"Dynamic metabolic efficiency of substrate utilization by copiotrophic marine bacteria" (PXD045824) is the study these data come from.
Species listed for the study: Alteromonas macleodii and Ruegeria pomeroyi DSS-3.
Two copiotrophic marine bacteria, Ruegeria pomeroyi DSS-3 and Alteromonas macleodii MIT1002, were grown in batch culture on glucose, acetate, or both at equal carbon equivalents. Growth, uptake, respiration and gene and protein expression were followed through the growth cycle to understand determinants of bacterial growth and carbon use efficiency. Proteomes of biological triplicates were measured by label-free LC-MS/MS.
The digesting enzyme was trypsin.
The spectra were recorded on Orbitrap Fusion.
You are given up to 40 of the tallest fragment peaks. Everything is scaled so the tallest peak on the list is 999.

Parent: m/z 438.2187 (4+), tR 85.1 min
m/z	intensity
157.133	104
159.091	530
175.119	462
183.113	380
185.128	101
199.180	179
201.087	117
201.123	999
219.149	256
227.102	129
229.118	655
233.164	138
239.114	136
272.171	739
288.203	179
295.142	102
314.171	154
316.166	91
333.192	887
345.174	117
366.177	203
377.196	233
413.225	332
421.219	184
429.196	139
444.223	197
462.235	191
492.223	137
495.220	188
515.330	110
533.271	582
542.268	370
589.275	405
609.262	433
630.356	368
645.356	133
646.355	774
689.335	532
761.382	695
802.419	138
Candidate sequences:
* DIHENPEILFETHR, confident
Molecular formula: C77H116N22O25; Precursor mass error: -1.4 ppm; Explained intensity: 44%; Bond coverage: 9 of 13; Precursor neutral mass: 1748.846 Da
Annotated peaks:
175.119  y_1
201.123  a_2
227.102  internal PE
229.118  b_2
239.114  internal TH
345.174  y_5(2+)
366.177  b_3
413.225  y_3
462.235  y_11(3+)
495.220  b_4
542.268  y_4
609.262  b_5
689.335  y_5
761.382  y_12(2+)
802.419  y_6